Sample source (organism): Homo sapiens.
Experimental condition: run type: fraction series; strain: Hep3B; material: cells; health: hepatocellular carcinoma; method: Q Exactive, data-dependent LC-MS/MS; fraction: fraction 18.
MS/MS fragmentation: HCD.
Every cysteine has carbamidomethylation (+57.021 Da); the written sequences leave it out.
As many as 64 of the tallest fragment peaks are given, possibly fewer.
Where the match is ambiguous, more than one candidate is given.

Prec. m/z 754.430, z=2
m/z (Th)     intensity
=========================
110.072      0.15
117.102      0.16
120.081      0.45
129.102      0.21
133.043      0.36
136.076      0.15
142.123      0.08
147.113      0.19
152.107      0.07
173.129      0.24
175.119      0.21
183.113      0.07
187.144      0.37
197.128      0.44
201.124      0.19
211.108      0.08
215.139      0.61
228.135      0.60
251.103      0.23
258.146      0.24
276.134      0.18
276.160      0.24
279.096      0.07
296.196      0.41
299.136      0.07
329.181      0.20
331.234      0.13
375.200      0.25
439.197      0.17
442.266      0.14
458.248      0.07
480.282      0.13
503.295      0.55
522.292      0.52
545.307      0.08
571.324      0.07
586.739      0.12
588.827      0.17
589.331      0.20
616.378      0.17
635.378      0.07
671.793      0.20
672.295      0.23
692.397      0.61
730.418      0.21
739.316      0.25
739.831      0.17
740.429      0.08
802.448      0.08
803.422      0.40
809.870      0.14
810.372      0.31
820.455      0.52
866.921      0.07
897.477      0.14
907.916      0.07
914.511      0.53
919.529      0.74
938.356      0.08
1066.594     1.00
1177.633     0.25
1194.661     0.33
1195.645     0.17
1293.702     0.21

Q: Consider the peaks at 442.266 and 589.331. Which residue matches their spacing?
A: Observed 147.065, residue mass 147.068, matched to phenylalanine (F).

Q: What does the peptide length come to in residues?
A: 13 residues.

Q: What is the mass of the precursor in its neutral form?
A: 1506.845 Da, from (m/z − 1.00728) × 2.

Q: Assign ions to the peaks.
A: 147.113 = y1+, 276.160 = y2+, 522.292 = y4+, 635.378 = y5+, 692.397 = y6+, 820.455 = y7+, 919.529 = y8+, 1066.594 = y9+, 1194.661 = y10+, 1293.702 = y11+, 215.139 = b2+, 442.266 = b4+, 589.331 = b5+, 129.102 = y1-H2O+, 258.146 = y2-H2O+, 802.448 = y7-H2O+, 803.422 = y7-NH3+, 1177.633 = y10-NH3+, 588.827 = y10-H2O++, 197.128 = b2-H2O+, 296.196 = b3-H2O+, 571.324 = b5-H2O+, 187.144 = a2+, 173.129 = TV-CO internal, 183.113 = TV-H2O internal, 201.124 = TV internal, 228.135 = VQ internal, 276.134 = QF internal, 329.181 = TVQ internal, 120.081 = imm(F)

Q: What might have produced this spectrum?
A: LTVQFVQGIFVEK
Match confidence: 99%
Lower-ranked matches: none close

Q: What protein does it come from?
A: Ras-related protein Rap-1A (RAP1A, P62834), residues 19 to 31; the same sequence is also encoded elsewhere (other genes: 2).

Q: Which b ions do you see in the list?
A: b2, b4 and b5.

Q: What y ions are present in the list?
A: y1, y2, y4, y5, y6, y7, y8, y9, y10 and y11.

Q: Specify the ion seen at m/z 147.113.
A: m/z 147.113 represents y1+, namely the last residue (K), charge 1+.